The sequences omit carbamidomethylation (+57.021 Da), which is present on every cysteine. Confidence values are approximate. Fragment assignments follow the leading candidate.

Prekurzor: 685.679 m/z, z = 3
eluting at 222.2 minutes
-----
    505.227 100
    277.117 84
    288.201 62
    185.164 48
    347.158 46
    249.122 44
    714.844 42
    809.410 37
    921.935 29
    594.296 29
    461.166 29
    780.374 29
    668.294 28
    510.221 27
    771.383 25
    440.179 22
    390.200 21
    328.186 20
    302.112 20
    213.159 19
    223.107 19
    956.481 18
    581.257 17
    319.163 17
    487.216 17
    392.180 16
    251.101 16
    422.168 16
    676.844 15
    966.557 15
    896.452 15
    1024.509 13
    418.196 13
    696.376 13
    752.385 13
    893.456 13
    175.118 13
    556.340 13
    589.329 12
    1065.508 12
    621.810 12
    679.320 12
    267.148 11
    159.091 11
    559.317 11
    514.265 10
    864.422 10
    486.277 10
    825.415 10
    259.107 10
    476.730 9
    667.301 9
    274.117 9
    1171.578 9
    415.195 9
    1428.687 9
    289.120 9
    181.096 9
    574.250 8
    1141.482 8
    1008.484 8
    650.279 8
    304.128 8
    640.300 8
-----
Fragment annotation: 175.118 is y1 +R, 288.201 is y2 +L, 559.317 is y5 +GVD, 696.376 is y6 +H, 825.415 is y7 +E, 896.452 is y8 +A, 1024.509 is y9 +Q, 1171.578 is y10 +F, 621.810 is y11++ +A, 679.320 is y12++ +D, 1428.687 is y13 +A, 714.844 is y13++, 771.383 is y14++ +I, 864.422 is y15++ +W, 921.935 is y16++ +D, 213.159 is b2 +IV, 328.186 is b3 +D, 514.265 is b4 +W, 185.164 is a2, 415.195 is int(DWI), 159.091 is immonium W
Possible identities:
1. IVDWIADAFQAEHGVDLR - 99%
Molecular formula: C93H139N25O28 | Explained intensity: 31% | Cleavages seen: 14 of 17 | Observed mass: 2054.015 Da | Order not shown by the fragments: I1-V2, G14-D16

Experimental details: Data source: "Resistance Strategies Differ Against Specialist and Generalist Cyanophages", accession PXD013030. Sample details: organism: Synechococcus; treatment: cyanophage infection. Peptides were generated by digestion with trypsin. Instrument: Q Exactive (fragmentation by HCD).